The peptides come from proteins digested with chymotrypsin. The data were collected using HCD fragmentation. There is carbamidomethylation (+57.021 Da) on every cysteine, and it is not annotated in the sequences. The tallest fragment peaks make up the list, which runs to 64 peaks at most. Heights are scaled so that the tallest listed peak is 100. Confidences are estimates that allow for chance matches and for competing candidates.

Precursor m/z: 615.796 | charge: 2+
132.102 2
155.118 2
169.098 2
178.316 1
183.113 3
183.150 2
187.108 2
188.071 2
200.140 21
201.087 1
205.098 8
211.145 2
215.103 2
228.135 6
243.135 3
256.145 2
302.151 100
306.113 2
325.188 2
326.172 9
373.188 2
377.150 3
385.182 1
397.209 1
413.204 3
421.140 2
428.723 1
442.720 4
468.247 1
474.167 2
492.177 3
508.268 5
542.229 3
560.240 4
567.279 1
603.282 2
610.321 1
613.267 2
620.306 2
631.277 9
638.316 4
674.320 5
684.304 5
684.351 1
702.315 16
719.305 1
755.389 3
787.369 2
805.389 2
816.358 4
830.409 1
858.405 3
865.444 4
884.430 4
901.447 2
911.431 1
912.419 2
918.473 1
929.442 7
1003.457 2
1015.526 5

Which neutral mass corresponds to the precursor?
It comes to 1229.577 Da, via (m/z − 1.00728) × 2.

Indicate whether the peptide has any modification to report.
Yes, it bears oxidation on M7.

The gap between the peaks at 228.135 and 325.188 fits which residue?
The residue mass of proline (P) is 97.053, which matches the gap of 97.053.

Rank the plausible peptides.
NLPLDSM[+15.9949]AAPW - 98%

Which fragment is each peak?
169.098  AP internal
183.150  LP-CO internal
200.140  a2
205.098  y1
211.145  LP internal
228.135  b2
302.151  y2
306.113  SM[+15.9949]A internal
325.188  b3
326.172  PLD internal
373.188  y3
377.150  SM[+15.9949]AA internal
413.204  PLDS internal
421.140  DSM[+15.9949]A internal
560.240  PLDSM[+15.9949] internal
631.277  PLDSM[+15.9949]A internal
787.369  b7
830.409  a8
858.405  b8
865.444  b9-CH4SO
901.447  a9
911.431  b9-H2O
912.419  b9-NH3
929.442  b9
1003.457  y9

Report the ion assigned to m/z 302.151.
That's y2 at m/z 302.151, in other words the last 2 residues (PW), charge 1+.

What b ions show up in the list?
b2, b3, b7, b8 and b9.

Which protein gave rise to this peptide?
N-acetylmuramoyl-L-alanine amidase (PGLYRP2, Q96PD5), residues 139 to 149.

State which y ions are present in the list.
y1, y2, y3 and y9.